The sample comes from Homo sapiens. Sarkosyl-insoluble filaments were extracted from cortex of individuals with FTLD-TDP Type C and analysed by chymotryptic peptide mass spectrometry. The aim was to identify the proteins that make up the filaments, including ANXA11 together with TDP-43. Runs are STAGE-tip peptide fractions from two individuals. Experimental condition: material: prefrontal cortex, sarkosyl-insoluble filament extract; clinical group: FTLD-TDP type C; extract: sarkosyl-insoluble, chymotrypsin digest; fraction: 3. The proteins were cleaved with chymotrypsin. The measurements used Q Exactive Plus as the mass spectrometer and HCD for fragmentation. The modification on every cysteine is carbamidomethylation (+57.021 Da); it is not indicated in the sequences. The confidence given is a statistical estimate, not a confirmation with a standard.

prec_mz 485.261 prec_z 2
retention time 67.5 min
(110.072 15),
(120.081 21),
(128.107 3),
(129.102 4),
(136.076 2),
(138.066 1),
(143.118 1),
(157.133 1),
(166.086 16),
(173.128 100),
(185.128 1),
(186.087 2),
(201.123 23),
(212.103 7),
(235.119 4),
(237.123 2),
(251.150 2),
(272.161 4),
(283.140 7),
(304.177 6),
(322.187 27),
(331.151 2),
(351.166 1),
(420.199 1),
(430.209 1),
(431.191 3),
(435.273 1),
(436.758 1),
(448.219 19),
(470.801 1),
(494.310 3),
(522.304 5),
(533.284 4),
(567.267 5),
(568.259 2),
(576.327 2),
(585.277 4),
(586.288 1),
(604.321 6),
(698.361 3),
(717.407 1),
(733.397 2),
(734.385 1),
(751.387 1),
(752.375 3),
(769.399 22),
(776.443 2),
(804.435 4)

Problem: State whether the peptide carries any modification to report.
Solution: No reportable modification.

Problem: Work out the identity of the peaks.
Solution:
  166.086 y1 +F
  237.123 y2 +A
  351.166 y3 +N
  448.219 y4 +P
  585.277 y5 +H
  698.361 y6 +L
  769.399 y7 +A
  201.123 b2 +SL
  272.161 b3 +A
  522.304 b5 +LH
  733.397 b7 +PN
  804.435 b8 +A
  430.209 y4-H2O
  431.191 y4-NH3
  752.375 y7-NH3
  173.128 a2
  494.310 a5
  776.443 a8
  157.133 int LA-CO
  185.128 int LA
  186.087 int NA
  212.103 int PN
  235.119 int HP
  251.150 int LH
  283.140 int PNA
  322.187 int ALH
  420.199 int HPNA
  435.273 int LALH
  110.072 imm. H
  120.081 imm. F

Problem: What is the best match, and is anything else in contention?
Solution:
- SLALHPNAF, probability 99%

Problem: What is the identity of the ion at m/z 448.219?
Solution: For m/z 448.219, the assignment is y4: the last 4 residues (PNAF), charge 1+.

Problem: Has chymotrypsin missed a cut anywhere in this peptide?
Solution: 2 missed, following L2 and L4.

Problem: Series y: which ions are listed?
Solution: y1, y2, y3, y4, y5, y6 and y7.